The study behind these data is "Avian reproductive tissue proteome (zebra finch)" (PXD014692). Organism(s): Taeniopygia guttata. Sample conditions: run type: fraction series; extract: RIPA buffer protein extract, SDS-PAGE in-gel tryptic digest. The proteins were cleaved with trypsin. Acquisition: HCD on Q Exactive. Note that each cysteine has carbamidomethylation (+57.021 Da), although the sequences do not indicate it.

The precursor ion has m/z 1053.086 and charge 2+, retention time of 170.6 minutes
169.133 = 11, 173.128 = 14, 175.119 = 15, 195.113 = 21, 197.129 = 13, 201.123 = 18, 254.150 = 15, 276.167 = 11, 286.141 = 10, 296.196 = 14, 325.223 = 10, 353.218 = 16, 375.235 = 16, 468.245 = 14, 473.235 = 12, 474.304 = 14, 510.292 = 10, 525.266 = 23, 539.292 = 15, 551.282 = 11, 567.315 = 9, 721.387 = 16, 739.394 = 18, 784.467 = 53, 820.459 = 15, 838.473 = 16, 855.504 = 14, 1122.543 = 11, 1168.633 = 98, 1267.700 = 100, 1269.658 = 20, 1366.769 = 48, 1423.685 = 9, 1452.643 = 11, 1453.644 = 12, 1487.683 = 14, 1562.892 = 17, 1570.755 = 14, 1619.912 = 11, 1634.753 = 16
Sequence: SLLGDGPVVVDPTAPNVVVTR (99%)
Formula: C93H157N25O30
Monoisotopic mass: 2104.1528 Da
Explained intensity: 77%
Bond coverage: 12 of 20
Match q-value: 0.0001
From protein: protein disulfide-isomerase (ERP27, H0ZFZ7)
Residues: 50-70
Protein's organism: Taeniopygia guttata
Residues the ladder does not order: S1-L2, L3-D5, P7-V8, D11-T13, P15-V17
Matched peaks: 175.119 y1; 276.167 y2; 375.235 y3; 474.304 y4; 784.467 y7; 855.504 y8; 1168.633 y11; 1267.700 y12; 1366.769 y13; 1562.892 y15; 1619.912 y16; 201.123 b2; 739.394 b8; 838.473 b9; 296.196 b3-H2O; 353.218 b4-H2O; 468.245 b5-H2O; 525.266 b6-H2O; 721.387 b8-H2O; 820.459 b9-H2O; 173.128 a2; 169.133 PV-CO internal; 197.129 PV internal; 254.150 GPV internal; 286.141 LGD internal; 510.292 PVVVD internal